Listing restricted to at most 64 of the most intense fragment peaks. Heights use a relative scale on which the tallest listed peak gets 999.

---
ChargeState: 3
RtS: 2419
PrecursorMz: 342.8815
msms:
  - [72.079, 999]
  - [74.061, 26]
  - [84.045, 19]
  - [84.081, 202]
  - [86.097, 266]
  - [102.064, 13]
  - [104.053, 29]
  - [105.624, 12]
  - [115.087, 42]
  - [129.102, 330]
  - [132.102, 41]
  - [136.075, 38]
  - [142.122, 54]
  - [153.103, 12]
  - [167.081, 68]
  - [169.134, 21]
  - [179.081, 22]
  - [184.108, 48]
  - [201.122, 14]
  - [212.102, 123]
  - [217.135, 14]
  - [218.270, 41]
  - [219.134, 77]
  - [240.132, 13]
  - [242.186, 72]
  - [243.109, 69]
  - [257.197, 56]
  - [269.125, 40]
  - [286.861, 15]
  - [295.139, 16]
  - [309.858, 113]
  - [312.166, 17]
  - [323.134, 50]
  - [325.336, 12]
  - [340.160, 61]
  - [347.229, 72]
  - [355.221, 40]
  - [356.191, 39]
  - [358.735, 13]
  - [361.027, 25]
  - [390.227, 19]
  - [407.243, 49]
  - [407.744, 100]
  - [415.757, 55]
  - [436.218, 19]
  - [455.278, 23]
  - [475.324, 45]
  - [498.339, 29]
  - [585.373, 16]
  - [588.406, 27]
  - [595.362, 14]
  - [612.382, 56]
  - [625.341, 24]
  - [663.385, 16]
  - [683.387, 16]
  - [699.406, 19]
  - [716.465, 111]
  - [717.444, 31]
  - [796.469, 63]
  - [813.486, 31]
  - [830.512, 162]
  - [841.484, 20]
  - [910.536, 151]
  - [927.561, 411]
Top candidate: VPNGALKKSL
P(correct): 99%
Elemental formula: C46H83N13O13 | Calculated mass: 1025.6233 Da | Error: -0.6 ppm | Intensity explained: 72% | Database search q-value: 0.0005 | Observed mass: 1025.623 Da
Assignments:
72.079 → immonium V
84.081 → immonium K-NH3
86.097 → immonium L/I
132.102 → y1
169.134 → a2
184.108 → int. PN-CO
201.122 → y2-H2O
212.102 → int. PN
219.134 → y2
242.186 → int. LK
243.109 → int. NGA
257.197 → int. KK
269.125 → int. PNG
309.858 → y9+++
340.160 → int. PNGA
347.229 → y3
356.191 → int. NGAL
358.735 → y7++
407.243 → y8-NH3++
415.757 → y8++
455.278 → y9-H2O++
475.324 → y4
588.406 → y5
663.385 → b7-NH3
716.465 → y7
813.486 → y8-NH3
830.512 → y8
910.536 → y9-NH3
927.561 → y9

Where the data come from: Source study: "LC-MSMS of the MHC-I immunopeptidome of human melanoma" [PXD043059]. The sample was taken from Homo sapiens. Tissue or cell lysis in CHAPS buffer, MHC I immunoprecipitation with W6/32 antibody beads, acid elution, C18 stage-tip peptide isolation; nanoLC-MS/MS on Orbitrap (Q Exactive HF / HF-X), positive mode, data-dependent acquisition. The sample: extract: MHC class I immunoprecipitated peptides. Which protease was used? None; the peptides were measured undigested.